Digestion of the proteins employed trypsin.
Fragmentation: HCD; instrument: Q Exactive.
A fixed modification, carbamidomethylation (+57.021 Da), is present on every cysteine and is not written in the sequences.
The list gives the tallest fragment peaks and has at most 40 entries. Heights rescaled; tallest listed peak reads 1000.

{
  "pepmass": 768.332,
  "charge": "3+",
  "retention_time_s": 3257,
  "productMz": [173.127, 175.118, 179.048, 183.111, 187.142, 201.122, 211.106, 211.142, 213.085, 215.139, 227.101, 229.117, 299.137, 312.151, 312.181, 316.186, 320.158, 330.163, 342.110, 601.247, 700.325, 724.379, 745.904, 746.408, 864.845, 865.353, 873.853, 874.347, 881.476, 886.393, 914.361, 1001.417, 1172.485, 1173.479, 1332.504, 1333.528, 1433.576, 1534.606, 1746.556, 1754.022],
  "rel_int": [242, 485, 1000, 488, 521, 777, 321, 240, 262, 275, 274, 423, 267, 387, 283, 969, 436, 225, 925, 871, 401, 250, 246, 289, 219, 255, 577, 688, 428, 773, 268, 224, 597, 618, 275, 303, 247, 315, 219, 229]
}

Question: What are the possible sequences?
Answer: EVTINPDTTCGNDWVCEHR [almost certain, 99%]

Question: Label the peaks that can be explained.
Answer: [(175.118, "y(1)"), (187.142, "internal TI-CO"), (201.122, "a(2)"), (211.106, "b(2)-H2O"), (213.085, "internal PD"), (215.139, "internal TI"), (229.117, "b(2)"), (312.151, "b(3)-H2O"), (312.181, "y(2)"), (330.163, "b(3)"), (601.247, "y(4)"), (700.325, "y(5)"), (864.845, "y(14)-H2O++"), (865.353, "y(14)-H2O++ isotope"), (873.853, "y(14)++"), (886.393, "y(6)"), (1001.417, "y(7)"), (1172.485, "y(9)"), (1173.479, "y(9) isotope"), (1332.504, "y(10)"), (1433.576, "y(11)"), (1534.606, "y(12)")]

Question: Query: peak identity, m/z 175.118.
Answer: The signal at m/z 175.118 is annotated y(1): the last residue (R), charge 1+.